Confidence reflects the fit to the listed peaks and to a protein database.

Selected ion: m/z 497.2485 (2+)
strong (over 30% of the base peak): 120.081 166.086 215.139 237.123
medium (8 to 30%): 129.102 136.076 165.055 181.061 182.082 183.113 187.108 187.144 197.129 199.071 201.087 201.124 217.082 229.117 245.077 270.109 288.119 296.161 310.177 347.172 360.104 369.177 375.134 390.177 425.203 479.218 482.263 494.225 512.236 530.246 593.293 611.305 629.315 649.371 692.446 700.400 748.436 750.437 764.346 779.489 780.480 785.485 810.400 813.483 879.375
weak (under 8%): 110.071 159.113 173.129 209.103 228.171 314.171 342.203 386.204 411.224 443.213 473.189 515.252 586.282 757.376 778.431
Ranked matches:
* EIAESVQAF | near certain, 99%
Modified residues: none | Calculated monoisotopic mass: 992.4815 Da | Matched intensity: 43% | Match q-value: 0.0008 | Protein: Alpha- and gamma-adaptin-binding protein p34 (AAGAB, Q6PD74) | Location: 72-80 | Species: Homo sapiens | Observed mass: 992.482 Da
Identified fragments: 120.081 -> imm. F, 166.086 -> y1+, 215.139 -> a2+, 237.123 -> y2+, 270.109 -> int. AES-H2O, 288.119 -> int. AES, 296.161 -> b3-H2O+, 314.171 -> b3+, 347.172 -> y3-H2O+, 386.204 -> int. SVQA, 425.203 -> b4-H2O+, 443.213 -> b4+, 512.236 -> b5-H2O+, 530.246 -> b5+, 611.305 -> b6-H2O+, 629.315 -> b6+, 757.376 -> b7+, 810.400 -> b8-H2O+

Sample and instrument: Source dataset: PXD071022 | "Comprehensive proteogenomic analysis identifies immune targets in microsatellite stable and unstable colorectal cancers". The biological source of the sample is Homo sapiens. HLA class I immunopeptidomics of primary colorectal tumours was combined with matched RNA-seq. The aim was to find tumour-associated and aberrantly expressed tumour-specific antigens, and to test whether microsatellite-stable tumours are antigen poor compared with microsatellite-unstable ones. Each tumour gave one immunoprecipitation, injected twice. Experimental condition: material: primary tumor tissue (large intestine); clinical group: colorectal adenocarcinoma; extract: HLA class I peptides (W6/32 immunoprecipitation). A protease was not used on the sample before the peptides were measured. Acquisition was done on Orbitrap Ascend.